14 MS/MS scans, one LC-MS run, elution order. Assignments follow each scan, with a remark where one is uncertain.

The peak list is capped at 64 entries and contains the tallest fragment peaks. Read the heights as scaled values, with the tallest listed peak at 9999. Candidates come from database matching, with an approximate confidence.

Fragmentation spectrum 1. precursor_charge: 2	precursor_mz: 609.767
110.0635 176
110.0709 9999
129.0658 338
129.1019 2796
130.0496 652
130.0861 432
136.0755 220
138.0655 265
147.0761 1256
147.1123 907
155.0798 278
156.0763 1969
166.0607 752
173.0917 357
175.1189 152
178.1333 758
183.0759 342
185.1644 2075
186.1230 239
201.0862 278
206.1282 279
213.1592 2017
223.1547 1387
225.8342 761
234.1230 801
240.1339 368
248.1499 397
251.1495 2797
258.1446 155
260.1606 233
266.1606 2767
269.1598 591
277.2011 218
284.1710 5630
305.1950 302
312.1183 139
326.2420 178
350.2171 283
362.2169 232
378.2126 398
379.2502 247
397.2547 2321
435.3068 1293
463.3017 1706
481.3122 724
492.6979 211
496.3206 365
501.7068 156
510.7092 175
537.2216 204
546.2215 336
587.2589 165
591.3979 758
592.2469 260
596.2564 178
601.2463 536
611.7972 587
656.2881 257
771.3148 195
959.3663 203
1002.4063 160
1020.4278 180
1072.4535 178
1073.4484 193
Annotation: -
Proposed peptide: no reliable match

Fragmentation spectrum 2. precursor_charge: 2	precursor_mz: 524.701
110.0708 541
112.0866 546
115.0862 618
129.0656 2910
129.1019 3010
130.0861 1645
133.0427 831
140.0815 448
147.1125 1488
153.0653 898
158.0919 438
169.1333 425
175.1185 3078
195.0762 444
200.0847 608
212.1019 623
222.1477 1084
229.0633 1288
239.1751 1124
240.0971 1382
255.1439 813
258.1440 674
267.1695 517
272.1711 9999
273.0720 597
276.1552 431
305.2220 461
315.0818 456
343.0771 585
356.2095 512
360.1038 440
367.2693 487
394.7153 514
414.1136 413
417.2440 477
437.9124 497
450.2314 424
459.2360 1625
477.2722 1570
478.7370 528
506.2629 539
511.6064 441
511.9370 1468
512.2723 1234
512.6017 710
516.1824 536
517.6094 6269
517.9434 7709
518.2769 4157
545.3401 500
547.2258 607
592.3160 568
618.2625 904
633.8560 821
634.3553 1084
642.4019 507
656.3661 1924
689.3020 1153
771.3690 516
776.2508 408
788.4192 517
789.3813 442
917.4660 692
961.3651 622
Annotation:
* 175.12 = y1
* 272.17 = y2
* 547.23 = y4
* 618.26 = y5
* 689.30 = y6
* 229.06 = b2
* 360.10 = b3
* 158.09 = y1-NH3
* 255.14 = y2-NH3
* 343.08 = b3-NH3
* 414.11 = b4-NH3
* 112.09 = imm. R-NH3
* 133.04 = imm. C(cam)
Proposed peptide: N(-nh3)MMAAC(cam)DPR
P(correct): 70%
Next best: nothing close

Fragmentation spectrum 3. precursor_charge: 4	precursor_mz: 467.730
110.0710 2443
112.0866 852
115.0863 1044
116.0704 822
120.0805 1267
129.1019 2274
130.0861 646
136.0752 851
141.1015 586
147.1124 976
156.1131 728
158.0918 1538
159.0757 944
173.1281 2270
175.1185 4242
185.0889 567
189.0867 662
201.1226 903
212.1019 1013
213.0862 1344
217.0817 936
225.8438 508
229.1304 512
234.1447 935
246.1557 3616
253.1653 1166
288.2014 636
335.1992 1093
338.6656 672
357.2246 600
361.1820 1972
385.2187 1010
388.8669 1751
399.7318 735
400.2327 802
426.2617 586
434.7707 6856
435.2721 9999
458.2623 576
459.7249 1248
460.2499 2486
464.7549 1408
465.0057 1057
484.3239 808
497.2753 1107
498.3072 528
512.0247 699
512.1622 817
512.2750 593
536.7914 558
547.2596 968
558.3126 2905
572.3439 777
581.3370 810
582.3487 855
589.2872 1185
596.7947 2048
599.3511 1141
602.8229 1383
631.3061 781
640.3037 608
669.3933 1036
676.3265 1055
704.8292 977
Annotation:
* 175.12 = y1
* 246.16 = y2
* 361.18 = y3
* 460.25 = y4
* 589.29 = y5
* 676.33 = y6
* 338.67 = y6²⁺
* 129.10 = b2²⁺
* 547.26 = b10²⁺
* 596.79 = b11²⁺
* 640.30 = b12²⁺
* 704.83 = b13²⁺
* 158.09 = y1-NH3
* 229.13 = y2-NH3
* 631.31 = b12-H2O²⁺
* 512.16 = PD(-h2o)SDD internal
* 112.09 = imm. R-NH3
Proposed peptide: KKIPDPD(-h2o)SDDVSEVDAR
P(correct): 20%
Next best: KKIPDPDSD(-h2o)DVSEVDAR (prob. 20%); KKIPDPDSDD(-h2o)VSEVDAR (prob. 20%); KKIPDPDS(-h2o)DDVSEVDAR (prob. 15%)

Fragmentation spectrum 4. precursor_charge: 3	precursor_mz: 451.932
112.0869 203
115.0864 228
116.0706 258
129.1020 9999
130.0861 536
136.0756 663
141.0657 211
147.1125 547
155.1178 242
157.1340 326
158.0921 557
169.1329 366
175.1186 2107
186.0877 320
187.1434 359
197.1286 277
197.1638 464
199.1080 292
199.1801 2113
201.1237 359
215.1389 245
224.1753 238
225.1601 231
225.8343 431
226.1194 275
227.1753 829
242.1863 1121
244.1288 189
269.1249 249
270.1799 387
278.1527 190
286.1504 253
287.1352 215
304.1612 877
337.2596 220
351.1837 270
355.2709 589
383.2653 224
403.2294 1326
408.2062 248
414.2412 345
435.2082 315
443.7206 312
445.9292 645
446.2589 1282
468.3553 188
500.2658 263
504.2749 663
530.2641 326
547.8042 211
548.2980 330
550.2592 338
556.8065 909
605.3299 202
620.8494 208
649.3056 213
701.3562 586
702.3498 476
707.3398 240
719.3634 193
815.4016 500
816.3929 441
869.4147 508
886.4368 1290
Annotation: -
Proposed peptide: none found

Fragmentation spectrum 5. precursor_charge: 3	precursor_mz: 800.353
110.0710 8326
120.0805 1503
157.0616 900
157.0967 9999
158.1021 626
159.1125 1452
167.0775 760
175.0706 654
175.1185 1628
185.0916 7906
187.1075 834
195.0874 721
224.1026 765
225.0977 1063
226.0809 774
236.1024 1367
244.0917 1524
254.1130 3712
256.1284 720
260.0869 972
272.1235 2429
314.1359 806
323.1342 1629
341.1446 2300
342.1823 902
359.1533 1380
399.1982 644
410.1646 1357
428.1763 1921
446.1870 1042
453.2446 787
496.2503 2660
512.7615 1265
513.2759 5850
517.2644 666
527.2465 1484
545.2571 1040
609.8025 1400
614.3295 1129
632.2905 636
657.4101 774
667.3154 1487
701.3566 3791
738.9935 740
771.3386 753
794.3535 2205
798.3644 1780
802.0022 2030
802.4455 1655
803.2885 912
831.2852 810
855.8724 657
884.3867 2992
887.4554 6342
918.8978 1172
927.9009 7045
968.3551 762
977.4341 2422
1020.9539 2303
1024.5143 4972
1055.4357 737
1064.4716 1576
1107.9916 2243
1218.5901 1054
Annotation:
* 175.12 = y1
* 513.28 = y5
* 614.33 = y6
* 701.36 = y7
* 887.46 = y9
* 1024.51 = y10
* 512.76 = y10²⁺
* 1218.59 = y12
* 609.80 = y12²⁺
* 667.32 = y13²⁺
* 798.36 = y15²⁺
* 855.87 = y16²⁺
* 884.39 = y17²⁺
* 927.90 = y18²⁺
* 977.43 = y19²⁺
* 1020.95 = y20²⁺
* 1064.47 = y21²⁺
* 1107.99 = y22²⁺
* 738.99 = y22³⁺
* 771.34 = y23³⁺
* 185.09 = b2
* 272.12 = b3
* 359.15 = b4
* 446.19 = b5
* 545.26 = b6
* 632.29 = b7
* 399.20 = y4-NH3
* 496.25 = y5-NH3
* 918.90 = y18-H2O²⁺
* 254.11 = b3-H2O
* 341.14 = b4-H2O
* 428.18 = b5-H2O
* 527.25 = b6-H2O
* 157.10 = a2
* 517.26 = a6
* 794.35 = parent-H2O³⁺
* 157.06 = SS-H2O internal
* 159.11 = SV-CO internal
* 175.07 = SS internal
* 187.11 = SV internal
* 195.09 = GH internal
* 225.10 = HS internal
* 256.13 = TPG internal
* 260.09 = SGD internal
* 110.07 = imm. H
* 120.08 = imm. F
* 158.10 = a2 13C
Proposed peptide: SPSSSVSGDFDDGHHSVSTPGPSR
P(correct): 99%
Next best: nothing close
Formula: C98H147N31O40
Taxon: Homo sapiens
Residues the ladder does not order: F10-D11, G13-H14, S16-V17, P20-S23

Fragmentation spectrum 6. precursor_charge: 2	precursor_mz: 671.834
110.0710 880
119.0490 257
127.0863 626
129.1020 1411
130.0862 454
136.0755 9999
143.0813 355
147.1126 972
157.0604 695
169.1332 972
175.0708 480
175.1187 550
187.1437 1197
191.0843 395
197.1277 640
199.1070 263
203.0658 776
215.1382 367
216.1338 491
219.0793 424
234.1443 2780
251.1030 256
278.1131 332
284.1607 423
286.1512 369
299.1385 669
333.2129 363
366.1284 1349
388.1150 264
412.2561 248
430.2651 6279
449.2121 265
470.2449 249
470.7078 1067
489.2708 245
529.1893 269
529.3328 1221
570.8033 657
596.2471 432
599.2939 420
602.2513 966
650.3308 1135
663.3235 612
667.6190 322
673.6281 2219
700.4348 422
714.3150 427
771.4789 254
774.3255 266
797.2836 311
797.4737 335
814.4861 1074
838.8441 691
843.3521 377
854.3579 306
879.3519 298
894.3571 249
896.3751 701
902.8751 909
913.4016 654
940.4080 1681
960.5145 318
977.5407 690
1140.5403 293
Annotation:
* 147.11 = y1
* 234.14 = y2
* 333.21 = y3
* 430.27 = y4
* 529.33 = y5
* 700.43 = y6
* 977.54 = y8
* 489.27 = y8²⁺
* 570.80 = y9²⁺
* 203.07 = b2
* 366.13 = b3
* 529.19 = b4
* 913.40 = b7
* 129.10 = y1-H2O
* 130.09 = y1-NH3
* 216.13 = y2-H2O
* 412.26 = y4-H2O
* 960.51 = y8-NH3
* 896.38 = b7-NH3
* 175.07 = a2
* 663.32 = parent-NH3²⁺
* 169.13 = VP-CO internal
* 197.13 = VP internal
* 278.11 = YN internal
* 284.16 = PVS internal
* 286.15 = NK(carb) internal
* 449.21 = YNK(carb) internal
* 136.08 = imm. Y
Proposed peptide: SDYYNK(carb)VPVSK
P(correct): 90%
Next best: nothing close
Formula: C60H91N15O20
Taxon: Homo sapiens
Residues the ladder does not order: S1-D2

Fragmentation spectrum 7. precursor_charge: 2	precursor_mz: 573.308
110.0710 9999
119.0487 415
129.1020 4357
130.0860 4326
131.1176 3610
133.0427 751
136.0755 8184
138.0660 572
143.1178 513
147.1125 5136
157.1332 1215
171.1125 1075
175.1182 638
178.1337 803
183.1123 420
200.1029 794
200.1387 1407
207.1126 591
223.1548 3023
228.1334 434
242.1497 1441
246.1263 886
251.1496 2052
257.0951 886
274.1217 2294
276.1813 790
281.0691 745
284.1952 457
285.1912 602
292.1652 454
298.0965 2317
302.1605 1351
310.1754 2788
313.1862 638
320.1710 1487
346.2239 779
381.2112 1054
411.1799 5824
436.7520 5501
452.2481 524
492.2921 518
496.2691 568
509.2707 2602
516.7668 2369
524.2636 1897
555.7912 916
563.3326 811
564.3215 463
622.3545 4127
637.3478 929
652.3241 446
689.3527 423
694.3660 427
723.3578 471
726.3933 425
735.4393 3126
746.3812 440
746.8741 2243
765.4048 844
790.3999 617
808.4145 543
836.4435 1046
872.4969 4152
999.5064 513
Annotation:
* 147.11 = y1
* 310.18 = y2
* 381.21 = y3
* 452.25 = y4
* 509.27 = y5
* 622.35 = y6
* 735.44 = y7
* 872.50 = y8
* 436.75 = y8²⁺
* 516.77 = y9²⁺
* 274.12 = b2
* 411.18 = b3
* 524.26 = b4
* 637.35 = b5
* 694.37 = b6
* 765.40 = b7
* 836.44 = b8
* 999.51 = b9
* 129.10 = y1-H2O
* 130.09 = y1-NH3
* 292.17 = y2-H2O
* 246.13 = a2
* 496.27 = a4
* 143.12 = LG-CO internal
* 171.11 = LG internal
* 200.10 = GAA internal
* 223.15 = HI-CO internal
* 242.15 = LGA internal
* 251.15 = HI internal
* 284.20 = ILG internal
* 298.10 = C(cam)H internal
* 313.19 = LGAA internal
* 110.07 = imm. H
* 133.04 = imm. C(cam)
* 136.08 = imm. Y
Proposed peptide: LC(cam)HILGAAYK
P(correct): 99%
Next best: nothing close
Formula: C52H84N14O13S
Taxon: Homo sapiens
Residues the ladder does not order: none

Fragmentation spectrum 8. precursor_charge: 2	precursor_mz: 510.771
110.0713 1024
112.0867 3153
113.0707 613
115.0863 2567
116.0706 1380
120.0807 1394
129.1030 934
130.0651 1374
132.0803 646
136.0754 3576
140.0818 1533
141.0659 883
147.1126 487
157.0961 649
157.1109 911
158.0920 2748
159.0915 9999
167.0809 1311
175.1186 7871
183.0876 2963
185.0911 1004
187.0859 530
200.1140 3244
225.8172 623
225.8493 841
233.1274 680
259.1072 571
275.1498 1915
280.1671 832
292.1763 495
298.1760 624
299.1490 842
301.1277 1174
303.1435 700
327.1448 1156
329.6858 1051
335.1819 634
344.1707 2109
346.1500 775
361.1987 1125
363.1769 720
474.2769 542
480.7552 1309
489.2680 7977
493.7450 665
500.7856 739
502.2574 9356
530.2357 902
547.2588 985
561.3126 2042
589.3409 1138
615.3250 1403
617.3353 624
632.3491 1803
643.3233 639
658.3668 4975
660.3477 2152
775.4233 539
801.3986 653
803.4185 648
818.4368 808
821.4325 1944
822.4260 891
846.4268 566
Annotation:
* 175.12 = y1
* 361.20 = y2
* 474.28 = y3
* 561.31 = y4
* 658.37 = y5
* 329.69 = y5²⁺
* 821.43 = y6
* 200.11 = b1
* 363.18 = b2
* 547.26 = b4
* 660.35 = b5
* 846.43 = b6
* 158.09 = y1-NH3
* 344.17 = y2-NH3
* 803.42 = y6-H2O
* 346.15 = b2-NH3
* 530.24 = b4-NH3
* 643.32 = b5-NH3
* 335.18 = a2
* 632.35 = a5
* 502.26 = parent-NH3²⁺
* 157.10 = PS-CO internal
* 167.08 = PS-H2O internal
* 185.09 = PS internal
* 280.17 = PSL-H2O internal
* 298.18 = PSL internal
* 112.09 = imm. R-NH3
* 136.08 = imm. Y
* 159.09 = imm. W
Proposed peptide: (carb)-RYPSLWR
P(correct): 90%
Next best: nothing close
Formula: C47H69N15O11
Taxon: Homo sapiens
Residues the ladder does not order: none

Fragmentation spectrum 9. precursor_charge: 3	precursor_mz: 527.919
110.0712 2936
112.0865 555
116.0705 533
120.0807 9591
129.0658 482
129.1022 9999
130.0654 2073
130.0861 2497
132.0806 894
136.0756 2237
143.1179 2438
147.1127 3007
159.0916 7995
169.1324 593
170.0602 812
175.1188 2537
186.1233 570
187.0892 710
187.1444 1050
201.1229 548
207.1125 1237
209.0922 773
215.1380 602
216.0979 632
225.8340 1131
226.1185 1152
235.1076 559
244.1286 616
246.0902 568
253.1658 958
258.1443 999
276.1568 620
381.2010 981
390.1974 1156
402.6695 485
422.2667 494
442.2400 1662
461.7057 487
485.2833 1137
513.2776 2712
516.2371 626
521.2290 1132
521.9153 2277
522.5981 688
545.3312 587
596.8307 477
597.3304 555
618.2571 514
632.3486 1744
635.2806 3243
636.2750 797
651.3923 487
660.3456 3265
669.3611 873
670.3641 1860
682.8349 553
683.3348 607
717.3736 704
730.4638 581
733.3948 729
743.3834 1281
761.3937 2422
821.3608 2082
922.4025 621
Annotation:
* 147.11 = y1
* 276.16 = y2
* 390.20 = y3
* 635.28 = y5
* 821.36 = y6
* 922.40 = y7
* 461.71 = y7²⁺
* 442.24 = b3
* 513.28 = b4
* 660.35 = b5
* 761.39 = b6
* 381.20 = b6²⁺
* 129.10 = y1-H2O
* 130.09 = y1-NH3
* 258.14 = y2-H2O
* 187.09 = y3-NH3²⁺
* 618.26 = y5-NH3
* 402.67 = y6-NH3²⁺
* 743.38 = b6-H2O
* 143.12 = a1
* 485.28 = a4
* 632.35 = a5
* 733.39 = a6
* 521.92 = parent-H2O³⁺
* 246.09 = NM internal
* 112.09 = imm. R-NH3
* 120.08 = imm. F
* 159.09 = imm. W
Proposed peptide: (cam)-LRDAFTWNMNEK
P(correct): 40%
Next best: LRD(cam)AFTWNMNEK (prob. 30%)

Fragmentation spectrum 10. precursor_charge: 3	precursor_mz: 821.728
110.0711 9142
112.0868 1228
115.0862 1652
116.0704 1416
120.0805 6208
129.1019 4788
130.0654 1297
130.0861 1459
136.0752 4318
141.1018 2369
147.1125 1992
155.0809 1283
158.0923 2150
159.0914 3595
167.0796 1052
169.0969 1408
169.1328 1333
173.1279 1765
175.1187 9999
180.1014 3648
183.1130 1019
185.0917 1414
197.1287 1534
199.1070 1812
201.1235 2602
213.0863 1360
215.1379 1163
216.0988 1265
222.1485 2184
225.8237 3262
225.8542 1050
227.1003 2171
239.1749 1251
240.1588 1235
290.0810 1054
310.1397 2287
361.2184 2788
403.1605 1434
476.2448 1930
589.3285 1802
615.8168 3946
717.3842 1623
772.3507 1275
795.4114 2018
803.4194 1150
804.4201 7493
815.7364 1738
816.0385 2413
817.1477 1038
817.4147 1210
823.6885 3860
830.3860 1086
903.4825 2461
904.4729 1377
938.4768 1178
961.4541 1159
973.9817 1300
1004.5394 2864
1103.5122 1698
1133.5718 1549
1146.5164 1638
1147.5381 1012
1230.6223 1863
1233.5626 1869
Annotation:
* 175.12 = y1
* 361.22 = y3
* 476.24 = y4
* 589.33 = y5
* 717.38 = y6
* 804.42 = y7
* 903.48 = y8
* 1004.54 = y9
* 1133.57 = y10
* 1230.62 = y11
* 615.82 = y11²⁺
* 1146.52 = b10
* 1233.56 = b11
* 830.39 = b15²⁺
* 158.09 = y1-NH3
* 973.98 = y16-H2O²⁺
* 815.74 = parent-H2O³⁺
* 141.10 = PA-CO internal
* 155.08 = GP internal
* 167.08 = SP-H2O internal
* 169.10 = PA internal
* 173.13 = TV-CO internal
* 183.11 = TV-H2O internal
* 185.09 = SP internal
* 199.11 = PE-CO internal
* 201.12 = TV internal
* 216.10 = SQ internal
* 227.10 = PE internal
* 403.16 = WES internal
* 112.09 = imm. R-NH3
* 120.08 = imm. F
* 159.09 = imm. W
Proposed peptide: DGGPATK(cam)FWESPETVSQLDSVR
P(correct): 35%
Next best: (cam)-DGGPATKFWESPETVSQLDSVR (prob. 20%); DGGPATKFWE(cam)SPETVSQLDSVR (prob. 5%); D(cam)GGPATKFWESPETVSQLDSVR (prob. 5%)

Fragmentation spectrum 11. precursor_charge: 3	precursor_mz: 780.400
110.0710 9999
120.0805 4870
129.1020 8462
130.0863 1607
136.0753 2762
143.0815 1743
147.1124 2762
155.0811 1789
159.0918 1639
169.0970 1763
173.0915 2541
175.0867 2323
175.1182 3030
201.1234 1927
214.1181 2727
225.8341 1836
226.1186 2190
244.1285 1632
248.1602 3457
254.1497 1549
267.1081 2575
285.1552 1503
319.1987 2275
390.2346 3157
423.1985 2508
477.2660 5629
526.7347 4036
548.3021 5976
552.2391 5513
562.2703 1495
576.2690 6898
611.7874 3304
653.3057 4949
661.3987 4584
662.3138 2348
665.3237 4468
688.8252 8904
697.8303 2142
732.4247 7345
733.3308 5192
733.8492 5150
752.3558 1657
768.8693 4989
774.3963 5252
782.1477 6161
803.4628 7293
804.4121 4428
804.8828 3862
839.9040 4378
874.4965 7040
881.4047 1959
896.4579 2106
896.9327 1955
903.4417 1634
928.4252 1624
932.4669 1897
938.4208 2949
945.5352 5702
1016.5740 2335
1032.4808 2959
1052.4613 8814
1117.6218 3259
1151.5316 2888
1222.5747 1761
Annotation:
* 147.11 = y1
* 248.16 = y2
* 319.20 = y3
* 390.23 = y4
* 477.27 = y5
* 548.30 = y6
* 732.42 = y8
* 803.46 = y9
* 874.50 = y10
* 945.54 = y11
* 1016.57 = y12
* 1117.62 = y13
* 423.20 = b3
* 552.24 = b4
* 665.32 = b5
* 752.36 = b6
* 881.40 = b7
* 938.42 = b8
* 1052.46 = b9
* 526.73 = b9²⁺
* 1151.53 = b10
* 576.27 = b10²⁺
* 1222.57 = b11
* 611.79 = b11²⁺
* 662.31 = b12²⁺
* 697.83 = b13²⁺
* 768.87 = b15²⁺
* 839.90 = b17²⁺
* 129.10 = y1-H2O
* 130.09 = y1-NH3
* 653.31 = b12-H2O²⁺
* 688.83 = b13-H2O²⁺
* 201.12 = a2
* 774.40 = parent-H2O³⁺
* 143.08 = AA internal
* 155.08 = AT-H2O internal
* 173.09 = AT internal
* 214.12 = NV internal
* 226.12 = ATA-H2O internal
* 244.13 = ATA internal
* 285.16 = NVA internal
* 110.07 = imm. H
Proposed peptide: VEH(cam)EISEGNVATAAAAALASAATK
P(correct): 45%
Next best: VE(cam)HEISEGNVATAAAAALASAATK (prob. 15%); (cam)-VEHEISEGNVATAAAAALASAATK (prob. 15%)

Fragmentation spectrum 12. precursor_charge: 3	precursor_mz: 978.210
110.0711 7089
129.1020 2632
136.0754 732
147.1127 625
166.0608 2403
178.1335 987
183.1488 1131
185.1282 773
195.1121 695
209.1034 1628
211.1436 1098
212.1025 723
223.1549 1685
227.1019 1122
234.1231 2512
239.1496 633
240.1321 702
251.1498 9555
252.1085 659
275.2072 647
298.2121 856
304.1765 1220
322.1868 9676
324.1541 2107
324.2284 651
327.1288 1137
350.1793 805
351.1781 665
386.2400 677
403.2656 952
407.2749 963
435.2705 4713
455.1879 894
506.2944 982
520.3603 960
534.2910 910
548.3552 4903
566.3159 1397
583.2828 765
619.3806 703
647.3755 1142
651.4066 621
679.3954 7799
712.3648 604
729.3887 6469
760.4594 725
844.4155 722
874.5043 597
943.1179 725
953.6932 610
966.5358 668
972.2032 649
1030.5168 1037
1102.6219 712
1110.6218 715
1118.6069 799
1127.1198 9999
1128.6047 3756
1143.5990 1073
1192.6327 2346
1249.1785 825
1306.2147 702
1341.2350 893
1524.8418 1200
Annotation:
* 147.11 = y1
* 275.21 = y2
* 403.27 = y3
* 729.39 = y6
* 844.42 = y7
* 1030.52 = y9
* 1143.60 = y10
* 1127.12 = y20²⁺
* 1192.63 = y21²⁺
* 1249.18 = y22²⁺
* 1341.24 = y24²⁺
* 251.15 = b2
* 322.19 = b3
* 435.27 = b4
* 548.36 = b5
* 679.40 = b6
* 129.10 = y1-H2O
* 386.24 = y3-NH3
* 712.36 = y6-NH3
* 1118.61 = y20-NH3²⁺
* 304.18 = b3-H2O
* 223.15 = a2
* 407.27 = a4
* 520.36 = a5
* 972.20 = parent-NH3³⁺
* 183.15 = PI-CO internal
* 185.13 = AL internal
* 195.11 = PP internal
* 209.10 = HA internal
* 211.14 = PI internal
* 212.10 = PN internal
* 227.10 = PE internal
* 252.11 = NH internal
* 298.21 = ALL internal
* 324.15 = PPE internal
* 324.23 = PII internal
* 327.13 = DPN internal
* 351.18 = NHV internal
* 455.19 = PNDQ internal
* 534.29 = PPEPI internal
* 583.28 = PNDQK internal
* 647.38 = PPEPII internal
* 110.07 = imm. H
Proposed peptide: LHALLMPPEPIIINHVISVDPNDQKK as its M+1 isotope
P(correct): 90%
Next best: nothing close
Formula: C133H219N35O37S
Taxon: Homo sapiens
Residues the ladder does not order: L1-H2, P7-V16, S18-V19, P21-D23

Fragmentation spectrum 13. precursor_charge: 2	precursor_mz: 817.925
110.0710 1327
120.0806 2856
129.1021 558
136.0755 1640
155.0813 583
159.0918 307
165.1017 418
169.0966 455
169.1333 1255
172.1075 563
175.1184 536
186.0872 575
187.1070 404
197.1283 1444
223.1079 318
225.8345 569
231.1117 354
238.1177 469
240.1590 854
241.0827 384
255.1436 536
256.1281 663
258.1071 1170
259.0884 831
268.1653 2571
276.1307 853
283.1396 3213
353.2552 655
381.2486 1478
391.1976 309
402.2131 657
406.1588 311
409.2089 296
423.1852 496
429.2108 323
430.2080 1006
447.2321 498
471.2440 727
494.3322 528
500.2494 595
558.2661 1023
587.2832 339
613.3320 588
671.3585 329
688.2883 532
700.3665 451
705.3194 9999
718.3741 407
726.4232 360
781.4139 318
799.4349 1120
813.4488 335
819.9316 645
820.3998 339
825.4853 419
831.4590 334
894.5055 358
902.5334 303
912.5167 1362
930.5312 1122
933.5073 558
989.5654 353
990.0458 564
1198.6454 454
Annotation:
* 423.19 = y3
* 705.32 = y6
* 1198.65 = y11
* 187.11 = b2
* 930.53 = b9
* 258.11 = y2-H2O
* 259.09 = y2-NH3
* 406.16 = y3-NH3
* 688.29 = y6-NH3
* 169.10 = b2-H2O
* 256.13 = b3-H2O
* 799.43 = b8-H2O
* 912.52 = b9-H2O
* 902.53 = a9
* 155.08 = PG internal
* 169.13 = PV-CO internal
* 186.09 = GQ internal
* 197.13 = PV internal
* 268.17 = PVA internal
* 283.14 = PGQ internal
* 381.25 = PVAL internal
* 430.21 = PGQF internal
* 494.33 = PVALI internal
* 558.27 = PGQFQ internal
* 120.08 = imm. F
* 136.08 = imm. Y
Proposed peptide: VSSYPVALIPGQFQE
P(correct): 75%
Next best: nothing close

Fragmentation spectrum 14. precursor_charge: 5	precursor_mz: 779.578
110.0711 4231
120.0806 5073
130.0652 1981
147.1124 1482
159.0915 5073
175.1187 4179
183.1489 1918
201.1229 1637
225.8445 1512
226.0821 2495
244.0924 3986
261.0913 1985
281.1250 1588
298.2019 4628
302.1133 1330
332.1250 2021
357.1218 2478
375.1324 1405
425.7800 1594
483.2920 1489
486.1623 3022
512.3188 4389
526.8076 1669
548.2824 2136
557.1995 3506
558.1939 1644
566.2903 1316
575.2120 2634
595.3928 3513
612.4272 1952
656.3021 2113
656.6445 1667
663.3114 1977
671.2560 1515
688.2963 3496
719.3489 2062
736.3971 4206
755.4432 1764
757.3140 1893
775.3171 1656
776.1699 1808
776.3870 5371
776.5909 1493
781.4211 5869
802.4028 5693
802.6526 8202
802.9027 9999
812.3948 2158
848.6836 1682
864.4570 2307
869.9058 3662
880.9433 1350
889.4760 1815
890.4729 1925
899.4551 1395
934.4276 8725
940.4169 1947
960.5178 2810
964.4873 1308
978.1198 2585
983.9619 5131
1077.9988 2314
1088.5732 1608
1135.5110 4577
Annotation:
* 147.11 = y1
* 244.09 = b2
* 375.13 = b3
* 575.21 = b5
* 688.30 = b6
* 226.08 = b2-H2O
* 357.12 = b3-H2O
* 486.16 = b4-H2O
* 557.20 = b5-H2O
* 757.31 = b7-H2O
* 548.28 = b10-H2O²⁺
* 332.13 = MEA internal
* 110.07 = imm. H
* 120.08 = imm. F
* 159.09 = imm. W
Proposed peptide: ENMEAISPLKNGMVEDWDSFQAILDHTYKM(ox)HVK as its M+1 isotope
P(correct): 30%
Next best: ENMEAISPLKN(deam)GMVEDWDSFQAILDHTYKM(ox)HVK (prob. 15%); ENMEAISPLKNGM(ox)VEDWDSFQAILDHTYKMHVK as its M+1 isotope (prob. 10%)

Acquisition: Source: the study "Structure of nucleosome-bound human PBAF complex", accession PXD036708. Sample source (organism): Homo sapiens. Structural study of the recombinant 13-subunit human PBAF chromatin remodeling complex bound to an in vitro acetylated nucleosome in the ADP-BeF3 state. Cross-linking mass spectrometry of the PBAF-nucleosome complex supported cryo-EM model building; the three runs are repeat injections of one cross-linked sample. The sample: strain: Expi293F; material: purified recombinant PBAF complex bound to acetylated nucleosome; treatment: DSS cross-linking with ADP-BeF3. Cleavage enzyme: trypsin. Mass spectrometer: Q Exactive. Fragmentation method: HCD.